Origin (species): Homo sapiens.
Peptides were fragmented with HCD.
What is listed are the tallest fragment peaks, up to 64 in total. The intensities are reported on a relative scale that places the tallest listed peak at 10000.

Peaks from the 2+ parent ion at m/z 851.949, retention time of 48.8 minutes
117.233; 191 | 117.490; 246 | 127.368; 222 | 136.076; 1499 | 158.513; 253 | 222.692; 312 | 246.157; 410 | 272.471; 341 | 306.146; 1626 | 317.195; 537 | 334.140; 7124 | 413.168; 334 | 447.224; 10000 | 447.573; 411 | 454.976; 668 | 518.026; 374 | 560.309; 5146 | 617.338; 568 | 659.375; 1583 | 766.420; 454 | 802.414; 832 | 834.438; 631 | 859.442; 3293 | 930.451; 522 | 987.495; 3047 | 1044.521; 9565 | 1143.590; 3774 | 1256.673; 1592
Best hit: [Acetyl]-AGYILVGGAGGQSAAAAAR [99%]
PTMs: acetylation on the N-terminus | Molecular formula: C73H119N23O24 | Calculated mass: 1701.8798 Da | Backbone bonds with an ion: 10 of 18 | Protein match: Peroxiredoxin-5, mitochondrial (PRDX5, P30044) | Protein positions: 13-31 | Species: Homo sapiens
Fragment assignments: b(4) 447.22 | y(13) 1044.52 | b(3) 334.14 | b(5) 560.31 | y(14) 1143.59 | y(10) 859.44 | y(12) 987.50 | a(3) 306.15 | y(15) 1256.67 | b(6) 659.38 | Imm-Y 136.08 | y(9) 802.41 | y(7) 617.34 | y(3) 317.20 | y(2) 246.16